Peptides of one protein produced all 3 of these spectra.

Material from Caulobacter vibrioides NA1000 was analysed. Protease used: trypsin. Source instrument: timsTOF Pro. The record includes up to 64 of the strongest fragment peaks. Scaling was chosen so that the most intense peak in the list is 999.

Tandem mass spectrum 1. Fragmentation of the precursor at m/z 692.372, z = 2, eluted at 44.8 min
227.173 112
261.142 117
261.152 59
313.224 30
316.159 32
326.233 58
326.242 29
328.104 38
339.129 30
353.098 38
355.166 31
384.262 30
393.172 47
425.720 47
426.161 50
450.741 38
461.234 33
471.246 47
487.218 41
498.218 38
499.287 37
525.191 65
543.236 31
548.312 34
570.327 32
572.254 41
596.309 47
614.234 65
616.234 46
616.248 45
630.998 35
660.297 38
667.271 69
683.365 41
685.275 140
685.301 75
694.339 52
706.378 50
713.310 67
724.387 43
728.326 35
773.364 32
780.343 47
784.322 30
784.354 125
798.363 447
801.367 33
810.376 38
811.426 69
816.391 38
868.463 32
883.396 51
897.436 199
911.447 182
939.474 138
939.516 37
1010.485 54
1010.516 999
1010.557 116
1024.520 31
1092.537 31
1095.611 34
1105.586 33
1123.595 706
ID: LIVPDDASGAAIIE (high, 99%)
Matched peaks:
227.173 112 b2
261.142 117 y2
261.152 59 ?
313.224 30 ?
316.159 32 ?
326.233 58 ?
326.242 29 b3
328.104 38 ?
339.129 30 ?
353.098 38 ?
355.166 31 ?
384.262 30 ?
393.172 47 ?
425.720 47 ?
426.161 50 ?
450.741 38 ?
461.234 33 ?
471.246 47 ?
487.218 41 ?
498.218 38 ?
499.287 37 ?
525.191 65 ?
543.236 31 ?
548.312 34 ?
570.327 32 ?
572.254 41 ?
596.309 47 ?
614.234 65 ?
616.234 46 ?
616.248 45 ?
630.998 35 ?
660.297 38 ?
667.271 69 ?
683.365 41 precursor-18^2
685.275 140 ?
685.301 75 ?
694.339 52 ?
706.378 50 b7-18
713.310 67 ?
724.387 43 b7
728.326 35 ?
773.364 32 ?
780.343 47 ?
784.322 30 ?
784.354 125 ?
798.363 447 ?
801.367 33 ?
810.376 38 ?
811.426 69 b8
816.391 38 ?
868.463 32 ?
883.396 51 ?
897.436 199 ?
911.447 182 ?
939.474 138 b10
939.516 37 ?
1010.485 54 ?
1010.516 999 b11
1010.557 116 ?
1024.520 31 ?
1092.537 31 ?
1095.611 34 ?
1105.586 33 b12-18
1123.595 706 b12

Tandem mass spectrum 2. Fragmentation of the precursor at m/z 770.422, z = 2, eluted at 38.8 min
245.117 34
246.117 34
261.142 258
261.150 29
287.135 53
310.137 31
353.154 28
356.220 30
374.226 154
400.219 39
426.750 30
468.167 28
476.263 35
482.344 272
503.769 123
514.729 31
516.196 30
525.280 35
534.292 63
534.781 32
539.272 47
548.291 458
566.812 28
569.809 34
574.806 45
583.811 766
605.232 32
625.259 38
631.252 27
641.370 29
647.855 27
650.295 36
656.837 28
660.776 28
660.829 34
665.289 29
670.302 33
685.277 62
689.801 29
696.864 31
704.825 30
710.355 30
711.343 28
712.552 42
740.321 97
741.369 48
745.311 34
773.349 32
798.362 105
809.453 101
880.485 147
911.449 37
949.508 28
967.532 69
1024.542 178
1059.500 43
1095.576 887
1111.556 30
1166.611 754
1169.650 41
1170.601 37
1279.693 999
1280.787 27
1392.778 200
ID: RLIVPDDASGAAIIE (high, 99%)
Matched peaks:
245.117 34 ?
246.117 34 ?
261.142 258 y2
261.150 29 ?
287.135 53 ASGA internal
310.137 31 ?
353.154 28 ?
356.220 30 y3-18
374.226 154 y3
400.219 39 ?
426.750 30 ?
468.167 28 ?
476.263 35 ?
482.344 272 b4
503.769 123 b10-18^2
514.729 31 ?
516.196 30 ?
525.280 35 ?
534.292 63 ?
534.781 32 ?
539.272 47 ?
548.291 458 b11^2
566.812 28 ?
569.809 34 ?
574.806 45 b12-18^2
583.811 766 b12^2
605.232 32 ?
625.259 38 ?
631.252 27 ?
641.370 29 ?
647.855 27 ?
650.295 36 ?
656.837 28 ?
660.776 28 ?
660.829 34 ?
665.289 29 ?
670.302 33 ?
685.277 62 ?
689.801 29 ?
696.864 31 ?
704.825 30 ?
710.355 30 ?
711.343 28 ?
712.552 42 ?
740.321 97 ?
741.369 48 ?
745.311 34 ?
773.349 32 ?
798.362 105 ?
809.453 101 b7
880.485 147 b8
911.449 37 ?
949.508 28 b9-18
967.532 69 ?
1024.542 178 b10
1059.500 43 ?
1095.576 887 b11
1111.556 30 ?
1166.611 754 b12
1169.650 41 ?
1170.601 37 ?
1279.693 999 b13
1280.787 27 ?
1392.778 200 b14

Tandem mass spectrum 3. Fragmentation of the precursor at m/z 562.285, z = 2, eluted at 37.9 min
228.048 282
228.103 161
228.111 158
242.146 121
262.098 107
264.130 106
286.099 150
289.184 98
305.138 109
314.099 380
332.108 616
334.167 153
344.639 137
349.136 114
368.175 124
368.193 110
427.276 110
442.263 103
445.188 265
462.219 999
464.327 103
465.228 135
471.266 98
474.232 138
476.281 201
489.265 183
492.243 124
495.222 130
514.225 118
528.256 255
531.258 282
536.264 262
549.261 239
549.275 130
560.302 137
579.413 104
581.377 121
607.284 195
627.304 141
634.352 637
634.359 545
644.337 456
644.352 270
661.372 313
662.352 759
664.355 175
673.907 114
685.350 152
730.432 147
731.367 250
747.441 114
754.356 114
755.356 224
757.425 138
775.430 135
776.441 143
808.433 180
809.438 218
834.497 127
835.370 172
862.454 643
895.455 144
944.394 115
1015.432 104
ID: YGLSAGLISNE (high, 99%)
Matched peaks:
228.048 282 ?
228.103 161 ?
228.111 158 ?
242.146 121 ?
262.098 107 y2
264.130 106 ?
286.099 150 ?
289.184 98 ?
305.138 109 ?
314.099 380 ?
332.108 616 y3-17
334.167 153 ?
344.639 137 ?
349.136 114 y3
368.175 124 ?
368.193 110 ?
427.276 110 ?
442.263 103 ?
445.188 265 y4-17
462.219 999 y4
464.327 103 ?
465.228 135 ?
471.266 98 ?
474.232 138 b5-18
476.281 201 ?
489.265 183 ?
492.243 124 b5
495.222 130 ?
514.225 118 ?
528.256 255 ?
531.258 282 b6-18
536.264 262 ?
549.261 239 b6
549.275 130 ?
560.302 137 ?
579.413 104 ?
581.377 121 ?
607.284 195 ?
627.304 141 ?
634.352 637 a7
634.359 545 ?
644.337 456 b7-18
644.352 270 ?
661.372 313 ?
662.352 759 b7
664.355 175 ?
673.907 114 ?
685.350 152 y7-18
730.432 147 ?
731.367 250 ?
747.441 114 a8
754.356 114 ?
755.356 224 ?
757.425 138 b8-18
775.430 135 b8
776.441 143 ?
808.433 180 ?
809.438 218 ?
834.497 127 ?
835.370 172 ?
862.454 643 b9
895.455 144 ?
944.394 115 ?
1015.432 104 ?

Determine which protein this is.
N-succinylglutamate 5-semialdehyde dehydrogenase 2 (astD2, Q9A7W2).

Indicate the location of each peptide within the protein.
RLIVPDDASGAAIIE (284-298), LIVPDDASGAAIIE (285-298), YGLSAGLISNE (400-410).

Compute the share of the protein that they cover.
26 of its 485 residues (5%).